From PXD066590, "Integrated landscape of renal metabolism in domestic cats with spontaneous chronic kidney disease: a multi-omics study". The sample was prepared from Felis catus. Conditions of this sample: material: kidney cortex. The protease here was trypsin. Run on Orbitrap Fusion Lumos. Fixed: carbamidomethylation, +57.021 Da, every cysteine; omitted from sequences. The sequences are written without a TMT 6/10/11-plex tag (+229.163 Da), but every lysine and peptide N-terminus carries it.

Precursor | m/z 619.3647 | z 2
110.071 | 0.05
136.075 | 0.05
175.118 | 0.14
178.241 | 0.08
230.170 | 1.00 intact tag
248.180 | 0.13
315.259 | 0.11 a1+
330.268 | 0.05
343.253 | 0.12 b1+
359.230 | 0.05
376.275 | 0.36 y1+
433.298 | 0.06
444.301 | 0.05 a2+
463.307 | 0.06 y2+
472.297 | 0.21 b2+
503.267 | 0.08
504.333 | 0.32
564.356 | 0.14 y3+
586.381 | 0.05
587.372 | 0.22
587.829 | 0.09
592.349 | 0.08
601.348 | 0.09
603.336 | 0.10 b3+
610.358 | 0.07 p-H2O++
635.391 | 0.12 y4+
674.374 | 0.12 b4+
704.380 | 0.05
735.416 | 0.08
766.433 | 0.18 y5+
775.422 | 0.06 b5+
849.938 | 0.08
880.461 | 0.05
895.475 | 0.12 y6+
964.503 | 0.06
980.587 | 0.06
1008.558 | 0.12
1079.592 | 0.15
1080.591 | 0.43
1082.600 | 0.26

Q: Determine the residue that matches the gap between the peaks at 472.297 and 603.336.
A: That is a gap of 131.039, so it matches methionine (M) (residue mass 131.040).

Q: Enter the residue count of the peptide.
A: Its length is 7 residues.

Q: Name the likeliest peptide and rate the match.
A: LEMATSK (prob. 0.99)

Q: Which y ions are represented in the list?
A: y1, y2, y3, y4, y5 and y6.

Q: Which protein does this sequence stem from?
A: PH domain-containing protein (SWAP70, A0ABI7Y772), residues 524 to 530.

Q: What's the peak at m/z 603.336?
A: m/z 603.336 represents b3+, namely the first 3 residues (LEM), charge 1+.

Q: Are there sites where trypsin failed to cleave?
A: No.